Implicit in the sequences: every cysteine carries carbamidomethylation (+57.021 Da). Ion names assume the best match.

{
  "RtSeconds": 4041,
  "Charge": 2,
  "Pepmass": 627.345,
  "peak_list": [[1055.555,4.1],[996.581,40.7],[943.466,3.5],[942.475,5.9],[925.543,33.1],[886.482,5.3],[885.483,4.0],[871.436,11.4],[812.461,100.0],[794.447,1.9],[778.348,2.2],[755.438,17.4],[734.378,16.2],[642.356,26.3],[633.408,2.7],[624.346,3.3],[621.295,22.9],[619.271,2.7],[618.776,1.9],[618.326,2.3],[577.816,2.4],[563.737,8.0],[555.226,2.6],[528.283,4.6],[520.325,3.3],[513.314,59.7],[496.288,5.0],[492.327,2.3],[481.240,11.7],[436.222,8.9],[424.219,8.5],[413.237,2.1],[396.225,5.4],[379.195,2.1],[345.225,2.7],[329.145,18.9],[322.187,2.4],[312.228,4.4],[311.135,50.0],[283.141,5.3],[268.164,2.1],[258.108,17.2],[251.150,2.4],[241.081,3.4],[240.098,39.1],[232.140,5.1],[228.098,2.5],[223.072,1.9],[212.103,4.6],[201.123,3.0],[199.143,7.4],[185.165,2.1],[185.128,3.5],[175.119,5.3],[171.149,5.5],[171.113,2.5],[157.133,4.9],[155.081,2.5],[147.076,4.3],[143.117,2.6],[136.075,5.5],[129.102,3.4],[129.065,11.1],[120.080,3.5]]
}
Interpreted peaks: LG-CO internal = 143.117; AL-CO internal = 157.133; LG internal = 171.113; y1 = 175.119; AL internal = 185.128; y2 = 232.140; b2-H2O = 240.098; b2-NH3 = 241.081; b2 = 258.108; b3-H2O = 311.135; b3 = 329.145; y3 = 345.225; LGLE internal = 413.237; b4-H2O = 424.219; b5-H2O = 481.240; y5-NH3 = 496.288; y5 = 513.314; y6-H2O = 624.346; y6 = 642.356; y7 = 755.438; y8-H2O = 794.447; y8 = 812.461; y9 = 925.543; y10 = 996.581
Putative peptide: EQALGLEPALGR [99%]
Elemental formula: C54H92N16O18 | Calculated monoisotopic mass: 1252.6776 Da | Bonds covered: 9 of 11 | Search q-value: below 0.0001 | Protein match: Hormone-sensitive lipase (LIPE, Q05469) | Position in protein: 343-354 | Precursor neutral mass: 1252.675 Da

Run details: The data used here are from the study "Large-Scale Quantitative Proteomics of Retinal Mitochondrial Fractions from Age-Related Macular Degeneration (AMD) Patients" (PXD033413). Taxonomy: Homo sapiens. Conditions of this sample: material: retinal pigment epithelium, organelle-enriched fraction; clinical group: no AMD (Minnesota Grading System stage 1). Digestion: trypsin. The spectra were recorded on Orbitrap Fusion Lumos.